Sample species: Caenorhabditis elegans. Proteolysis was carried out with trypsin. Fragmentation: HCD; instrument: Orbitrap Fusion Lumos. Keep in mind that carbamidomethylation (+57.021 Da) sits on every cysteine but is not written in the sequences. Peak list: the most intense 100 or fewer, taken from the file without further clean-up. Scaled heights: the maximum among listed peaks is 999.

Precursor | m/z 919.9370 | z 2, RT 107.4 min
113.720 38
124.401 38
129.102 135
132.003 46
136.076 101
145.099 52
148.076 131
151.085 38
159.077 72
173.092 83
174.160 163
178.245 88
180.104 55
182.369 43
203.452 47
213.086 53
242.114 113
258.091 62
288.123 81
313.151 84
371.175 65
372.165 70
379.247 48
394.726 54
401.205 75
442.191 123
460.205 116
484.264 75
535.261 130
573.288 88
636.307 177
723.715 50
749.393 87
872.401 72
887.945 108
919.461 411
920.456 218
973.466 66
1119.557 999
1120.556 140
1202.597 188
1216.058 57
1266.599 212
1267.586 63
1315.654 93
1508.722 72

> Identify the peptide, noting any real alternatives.
TASAEIM(ox)PCLLTCVEK
Est. probability: 99%

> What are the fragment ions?
| m/z | ion |
|---|---|
| 535.261 | y4 |
| 636.307 | y5 |
| 749.393 | y6 |
| 1119.557 | y9 |
| 1266.599 | y10 |
| 1508.722 | y12 |
| 173.092 | b2 |
| 460.205 | b5 |
| 573.288 | b6 |
| 129.102 | y1-18 |
| 1202.597 | y10-64 |
| 242.114 | b3-18 |
| 313.151 | b4-18 |
| 442.191 | b5-18 |
| 145.099 | a2 |
| 887.945 | p-64^2 |
| 159.077 | int. AS |
| 258.091 | int. PC |
| 288.123 | int. SAE |
| 371.175 | int. PCL |
| 401.205 | int. SAEI |
| 484.264 | int. PCLL |
| 1120.556 | y9+i |

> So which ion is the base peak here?
That's y9 at m/z 1119.557, in other words the last 9 residues (PCLLTCVEK), charge 1+.

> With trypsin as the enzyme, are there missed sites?
Zero.

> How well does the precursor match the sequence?
Referenced to the computed m/z of 919.9385, the error is -1.6 ppm.